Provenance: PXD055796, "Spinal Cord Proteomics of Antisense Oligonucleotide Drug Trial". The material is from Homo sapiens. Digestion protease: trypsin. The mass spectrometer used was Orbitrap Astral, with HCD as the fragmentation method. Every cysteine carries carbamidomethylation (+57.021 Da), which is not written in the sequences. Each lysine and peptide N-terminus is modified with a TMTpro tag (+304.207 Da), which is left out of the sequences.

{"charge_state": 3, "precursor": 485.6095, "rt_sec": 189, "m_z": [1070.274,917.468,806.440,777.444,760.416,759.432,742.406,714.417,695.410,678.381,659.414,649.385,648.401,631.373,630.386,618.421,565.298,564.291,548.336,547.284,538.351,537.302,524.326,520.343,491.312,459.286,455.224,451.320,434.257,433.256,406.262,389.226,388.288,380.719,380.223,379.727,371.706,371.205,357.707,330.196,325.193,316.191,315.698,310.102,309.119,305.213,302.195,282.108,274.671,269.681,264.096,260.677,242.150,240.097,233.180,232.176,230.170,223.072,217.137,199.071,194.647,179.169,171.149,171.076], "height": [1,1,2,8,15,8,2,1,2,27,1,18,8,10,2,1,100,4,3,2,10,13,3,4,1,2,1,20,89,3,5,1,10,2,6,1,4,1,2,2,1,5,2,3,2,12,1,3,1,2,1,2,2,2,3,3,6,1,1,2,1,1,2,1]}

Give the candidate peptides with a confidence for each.
EMLQQ[Ammonia-loss]SK (prob. 85%); alternatively none of these (prob. 15%)

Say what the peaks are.
int. Q[Ammonia-loss]S-CO	171.076
int. Q[Ammonia-loss]S	199.071
int. QQ[Ammonia-loss]	240.097
int. LQ	242.150
y2-H2O++	260.677
y2++	269.681
intact tag	305.213
y3-H2O++	316.191
y3++	325.193
y4-H2O++	380.223
y4++	389.226
a1	406.262
b1	434.257
y1	451.320
y2-H2O	520.343
a2	537.302
y2	538.351
b2-H2O	547.284
b2	565.298
y3-H2O	631.373
y3	649.385
b3	678.381
y4-H2O	759.432
y4-NH3	760.416
y4	777.444
b4	806.440
b5	917.468

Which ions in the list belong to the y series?
y1, y2, y3 and y4.

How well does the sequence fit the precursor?
From the calculated m/z, 485.6105, an error of -2.0 ppm follows.

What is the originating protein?
Heat shock protein HSP 90-alpha (HSP90AA1, P07900), residues 401 to 407; the same sequence is also encoded elsewhere (other genes: 2).

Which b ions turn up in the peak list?
b1, b2, b3, b4 and b5.